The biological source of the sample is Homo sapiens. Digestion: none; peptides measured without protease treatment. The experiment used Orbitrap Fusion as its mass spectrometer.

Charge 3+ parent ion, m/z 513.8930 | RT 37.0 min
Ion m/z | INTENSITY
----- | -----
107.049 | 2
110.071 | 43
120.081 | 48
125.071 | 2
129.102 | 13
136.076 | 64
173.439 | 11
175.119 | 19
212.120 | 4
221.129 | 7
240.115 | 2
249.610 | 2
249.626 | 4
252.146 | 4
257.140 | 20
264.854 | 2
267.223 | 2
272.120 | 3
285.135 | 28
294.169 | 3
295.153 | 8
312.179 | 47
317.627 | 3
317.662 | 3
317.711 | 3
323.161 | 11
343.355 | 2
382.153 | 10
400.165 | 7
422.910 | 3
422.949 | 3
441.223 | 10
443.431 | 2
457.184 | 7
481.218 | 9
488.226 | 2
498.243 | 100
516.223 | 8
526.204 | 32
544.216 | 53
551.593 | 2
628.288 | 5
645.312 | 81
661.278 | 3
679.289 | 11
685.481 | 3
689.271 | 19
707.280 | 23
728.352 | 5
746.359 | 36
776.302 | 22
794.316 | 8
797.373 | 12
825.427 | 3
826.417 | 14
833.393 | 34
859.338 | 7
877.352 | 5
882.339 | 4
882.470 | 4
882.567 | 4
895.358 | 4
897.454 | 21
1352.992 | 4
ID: HFDGSYSTFGEHR (secure, 99%)
Molecular formula: C68H90N20O22
Share of listed intensity explained: 83%
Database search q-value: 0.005
From protein: Alpha-2-macroglobulin (A2M, Q7SIH1)
Position in protein: 1057-1069
Measured neutral mass: 1538.657 Da
Fragment assignments:
- immonium H, 110.071
- immonium F, 120.081
- immonium Y, 136.076
- y(1), 175.119
- y(4)^2, 249.626
- a(2), 257.140
- b(2), 285.135
- y(2)-H2O, 294.169
- y(2)-NH3, 295.153
- y(2), 312.179
- y(5)^2, 323.161
- b(3)-H2O, 382.153
- b(3), 400.165
- y(3), 441.223
- b(4), 457.184
- y(4)-NH3, 481.218
- y(4), 498.243
- a(5), 516.223
- b(5)-H2O, 526.204
- b(5), 544.216
- y(5)-NH3, 628.288
- y(5), 645.312
- a(6), 679.289
- b(6)-H2O, 689.271
- b(6), 707.280
- y(6)-H2O, 728.352
- y(6), 746.359
- b(7)-H2O, 776.302
- b(7), 794.316
- y(7), 833.393
- b(8)-H2O, 877.352
- b(8), 895.358